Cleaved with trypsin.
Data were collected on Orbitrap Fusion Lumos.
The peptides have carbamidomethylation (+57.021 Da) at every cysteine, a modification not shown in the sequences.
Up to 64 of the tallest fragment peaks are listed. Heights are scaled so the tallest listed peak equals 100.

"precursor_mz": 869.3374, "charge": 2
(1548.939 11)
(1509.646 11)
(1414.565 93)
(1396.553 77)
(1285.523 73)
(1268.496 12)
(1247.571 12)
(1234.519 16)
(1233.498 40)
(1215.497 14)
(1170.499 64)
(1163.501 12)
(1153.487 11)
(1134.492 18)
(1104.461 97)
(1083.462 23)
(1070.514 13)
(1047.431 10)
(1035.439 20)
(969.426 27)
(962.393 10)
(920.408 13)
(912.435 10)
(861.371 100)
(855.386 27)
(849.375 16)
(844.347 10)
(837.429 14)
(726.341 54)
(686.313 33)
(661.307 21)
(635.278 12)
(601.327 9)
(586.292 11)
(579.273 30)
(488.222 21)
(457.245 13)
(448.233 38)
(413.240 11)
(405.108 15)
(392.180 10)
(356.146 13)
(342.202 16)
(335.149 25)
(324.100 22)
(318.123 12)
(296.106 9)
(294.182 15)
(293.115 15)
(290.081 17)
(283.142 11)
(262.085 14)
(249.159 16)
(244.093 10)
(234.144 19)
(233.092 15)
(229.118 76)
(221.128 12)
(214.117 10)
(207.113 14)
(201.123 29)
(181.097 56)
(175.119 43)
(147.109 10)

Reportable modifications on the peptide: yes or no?
Modifications to report: none.

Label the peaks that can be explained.
- y1, 175.119
- y2, 335.149
- y3, 448.233
- y4, 579.273
- y5, 726.341
- y6, 855.386
- y7, 969.426
- y8, 1083.462
- y9, 1170.499
- y10, 1285.523
- y11, 1414.565
- b2, 324.100
- y2-NH3, 318.123
- y10-NH3, 1268.496
- y11-H2O, 1396.553
- a2, 296.106
- internal CED, 405.108

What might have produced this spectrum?
YCEDSNNEFMLCR
Assignment confidence: 99%

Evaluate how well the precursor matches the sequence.
The computed m/z is 869.3369; the error is therefore +0.6 ppm.